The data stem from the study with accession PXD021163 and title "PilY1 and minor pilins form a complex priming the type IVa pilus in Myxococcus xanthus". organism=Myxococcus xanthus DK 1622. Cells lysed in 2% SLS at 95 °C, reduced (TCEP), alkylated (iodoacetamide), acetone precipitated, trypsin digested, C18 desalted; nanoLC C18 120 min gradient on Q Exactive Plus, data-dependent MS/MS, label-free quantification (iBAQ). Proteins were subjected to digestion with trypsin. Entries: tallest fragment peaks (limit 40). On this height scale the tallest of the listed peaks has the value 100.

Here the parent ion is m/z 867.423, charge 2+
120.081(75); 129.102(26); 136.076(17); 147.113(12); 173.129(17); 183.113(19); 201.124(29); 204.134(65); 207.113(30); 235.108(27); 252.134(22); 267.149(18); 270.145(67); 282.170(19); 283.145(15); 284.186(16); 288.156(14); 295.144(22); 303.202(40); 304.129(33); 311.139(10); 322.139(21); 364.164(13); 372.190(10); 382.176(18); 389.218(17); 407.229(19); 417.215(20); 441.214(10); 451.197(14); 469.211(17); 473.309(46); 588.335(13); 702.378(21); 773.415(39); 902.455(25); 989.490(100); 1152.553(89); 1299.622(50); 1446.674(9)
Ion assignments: 989.490: y10; 1152.553: y11; 120.081: Imm-F; 270.145: b3-H2O; 204.134: y2; 1299.622: y12; 473.309: y5; 303.202: y3; 773.415: y8; 304.129: internal SSF-H2O; 207.113: internal SF-CO; 201.124: b2; 235.108: internal SF; 129.102: y1-H2O; 902.455: y9; 295.144: internal FF; 322.139: internal SSF; 702.378: y7; 417.215: b4-H2O; 183.113: b2-H2O; 382.176: internal SFF; 267.149: internal FF-CO; 173.129: a2; 136.076: Imm-Y; 469.211: internal SSFF; 283.145: internal FY-CO; 288.156: b3; 364.164: internal SFF-H2O; 588.335: y6; 147.113: y1; 311.139: internal FY
ID: LSSFFYSEANDGLVGK (prob. 99%)
Molecular formula: C79H116N18O26 | Theoretical neutral mass: 1732.8308 Da | Share of listed intensity explained: 88% | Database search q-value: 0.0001 | Protein: Lactonizing lipase (MXAN_5522, Q1D108) | Residues: 254-269 | Organism: Myxococcus xanthus | Observed mass: 1732.831 Da | Order not fixed by the main ion series: L1-S2, G12-L13